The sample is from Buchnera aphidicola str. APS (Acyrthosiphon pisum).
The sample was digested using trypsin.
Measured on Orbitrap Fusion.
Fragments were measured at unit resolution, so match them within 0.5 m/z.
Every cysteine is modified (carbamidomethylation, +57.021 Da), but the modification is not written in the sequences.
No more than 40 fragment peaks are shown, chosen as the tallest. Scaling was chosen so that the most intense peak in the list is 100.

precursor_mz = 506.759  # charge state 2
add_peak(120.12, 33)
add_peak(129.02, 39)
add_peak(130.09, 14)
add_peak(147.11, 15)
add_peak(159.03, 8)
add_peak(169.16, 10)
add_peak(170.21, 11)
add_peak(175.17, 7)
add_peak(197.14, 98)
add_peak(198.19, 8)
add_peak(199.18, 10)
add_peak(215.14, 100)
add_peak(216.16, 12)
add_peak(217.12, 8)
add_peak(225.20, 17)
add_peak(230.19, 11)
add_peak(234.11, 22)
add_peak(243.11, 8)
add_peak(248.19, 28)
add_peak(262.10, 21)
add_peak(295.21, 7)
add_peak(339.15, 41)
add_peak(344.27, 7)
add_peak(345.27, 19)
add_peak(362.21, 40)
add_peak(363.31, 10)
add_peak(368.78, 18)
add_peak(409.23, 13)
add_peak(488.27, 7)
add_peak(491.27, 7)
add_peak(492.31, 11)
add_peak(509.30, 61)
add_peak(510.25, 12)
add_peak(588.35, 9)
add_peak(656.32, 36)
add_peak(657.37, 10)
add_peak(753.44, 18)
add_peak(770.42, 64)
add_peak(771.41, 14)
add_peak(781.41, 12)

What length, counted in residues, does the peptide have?
A total of 8 residues.

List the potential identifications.
EINFFNTK, probability 99%

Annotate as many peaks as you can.
215.14 -> a2, 770.42 -> y6, 509.30 -> y4, 339.15 -> b3-18, 362.21 -> y3, 129.02 -> y1-18, 656.32 -> y5, 120.12 -> imm(F), 248.19 -> y2, 345.27 -> y3-17, 753.44 -> y6-17, 225.20 -> b2-18, 147.11 -> y1, 771.41 -> y6 isotope, 510.25 -> y4 isotope, 492.31 -> y4-17, 230.19 -> y2-18, 657.37 -> y5 isotope, 363.31 -> y3 isotope, 243.11 -> b2, 344.27 -> y3-18, 491.27 -> y4-18